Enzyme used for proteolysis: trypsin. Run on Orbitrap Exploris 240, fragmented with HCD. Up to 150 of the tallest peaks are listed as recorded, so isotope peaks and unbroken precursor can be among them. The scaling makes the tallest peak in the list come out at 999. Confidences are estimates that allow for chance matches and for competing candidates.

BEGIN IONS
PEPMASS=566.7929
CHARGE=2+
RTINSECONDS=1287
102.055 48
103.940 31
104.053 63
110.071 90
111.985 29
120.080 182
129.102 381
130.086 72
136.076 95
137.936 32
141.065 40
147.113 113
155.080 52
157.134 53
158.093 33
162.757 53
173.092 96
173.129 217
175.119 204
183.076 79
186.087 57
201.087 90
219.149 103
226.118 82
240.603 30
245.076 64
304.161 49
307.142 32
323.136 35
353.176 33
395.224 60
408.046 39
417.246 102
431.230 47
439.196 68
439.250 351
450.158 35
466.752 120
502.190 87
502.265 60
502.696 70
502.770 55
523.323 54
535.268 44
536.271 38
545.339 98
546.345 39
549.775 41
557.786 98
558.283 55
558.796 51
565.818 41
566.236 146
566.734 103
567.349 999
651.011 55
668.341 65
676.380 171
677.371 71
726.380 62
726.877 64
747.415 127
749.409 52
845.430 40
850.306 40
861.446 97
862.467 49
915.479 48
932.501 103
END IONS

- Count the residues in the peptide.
  Number of residues: 10.

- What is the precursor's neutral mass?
  Computed: 1131.571 Da. Method: (m/z − 1.00728) × 2.

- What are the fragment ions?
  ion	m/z
y(1)	175.119
y(2)	304.161
y(3)	417.246
y(4)	545.339
y(5)	676.380
y(6)	747.415
y(7)	861.446
y(7)(2+)	431.230
y(8)	932.501
y(8)(2+)	466.752
y(9)(2+)	502.265
b(2)	201.087
y(1)-NH3	158.093
y(8)-NH3	915.479
b(2)-H2O	183.076
b(5)-H2O	439.196
a(1)	102.055
a(2)	173.092
parent-H2O(2+)	557.786
M immonium	104.053
y(9)(2+) isotope	502.770
y(4) isotope	546.345
parent-H2O(2+) isotope	558.283

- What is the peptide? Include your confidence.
  EAANAMKLER
Confidence: 99%
Alternatives: none

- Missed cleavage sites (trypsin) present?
  The enzyme failed to cut after K7, giving a count of 1.

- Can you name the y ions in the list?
  y1, y2, y3, y4, y5, y6, y7, y8 and y9.

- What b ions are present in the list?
  b2.